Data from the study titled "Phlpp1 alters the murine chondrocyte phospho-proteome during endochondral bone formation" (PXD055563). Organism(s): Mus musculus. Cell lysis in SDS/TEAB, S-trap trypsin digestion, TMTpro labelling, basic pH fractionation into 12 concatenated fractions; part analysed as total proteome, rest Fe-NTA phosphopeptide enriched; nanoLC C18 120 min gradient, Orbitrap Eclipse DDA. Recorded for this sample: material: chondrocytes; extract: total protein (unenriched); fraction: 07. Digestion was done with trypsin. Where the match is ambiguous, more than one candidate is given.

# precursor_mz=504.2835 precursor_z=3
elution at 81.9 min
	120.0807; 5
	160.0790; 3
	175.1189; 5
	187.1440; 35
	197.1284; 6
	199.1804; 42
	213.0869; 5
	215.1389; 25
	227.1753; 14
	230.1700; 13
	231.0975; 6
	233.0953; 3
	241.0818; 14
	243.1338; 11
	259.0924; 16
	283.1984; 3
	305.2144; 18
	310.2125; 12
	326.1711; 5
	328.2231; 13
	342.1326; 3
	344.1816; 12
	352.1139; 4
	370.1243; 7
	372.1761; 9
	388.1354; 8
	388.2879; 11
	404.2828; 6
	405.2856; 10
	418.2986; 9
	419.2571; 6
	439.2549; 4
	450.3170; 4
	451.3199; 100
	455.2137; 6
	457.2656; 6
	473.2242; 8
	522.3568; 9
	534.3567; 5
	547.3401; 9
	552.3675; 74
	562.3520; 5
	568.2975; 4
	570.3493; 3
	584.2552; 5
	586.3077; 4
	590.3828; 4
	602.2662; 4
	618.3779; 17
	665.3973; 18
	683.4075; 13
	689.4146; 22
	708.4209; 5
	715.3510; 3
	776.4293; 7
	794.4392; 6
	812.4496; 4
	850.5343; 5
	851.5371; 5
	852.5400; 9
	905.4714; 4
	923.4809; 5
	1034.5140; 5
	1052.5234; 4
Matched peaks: 451.3199 y1 +K[TMTpro], 552.3675 y2 +T, 683.4075 y3 +M, 812.4496 y4 +E, 227.1753 b2 +LI, 328.2231 b3 +T, 570.3493 b5 +LE, 534.3567 y2-H2O, 665.3973 y3-H2O, 794.4392 y4-H2O, 923.4809 y5-H2O, 1052.5234 y6-H2O, 310.2125 b3-H2O, 199.1804 a2, 187.1440 internal-IT-CO, 197.1284 internal-IT-H2O, 215.1389 internal-IT, 231.0975 internal-EE-CO, 233.0953 internal-MT, 241.0818 internal-EE-H2O, 243.1338 internal-LE, 259.0924 internal-EE, 326.1711 internal-TLE-H2O, 344.1816 internal-TLE, 370.1243 internal-EEE-H2O, 372.1761 internal-LEE, 388.1354 internal-EEE, 457.2656 internal-ITLE, 473.2242 internal-TLEE, 305.2144 whole tag
Putative IDs:
1) LITLEEEMTK[TMTpro] (prob. 0.98)
Calculated mass: 1509.8285 Da
Mass error: +0.1 ppm
Organism: Mus musculus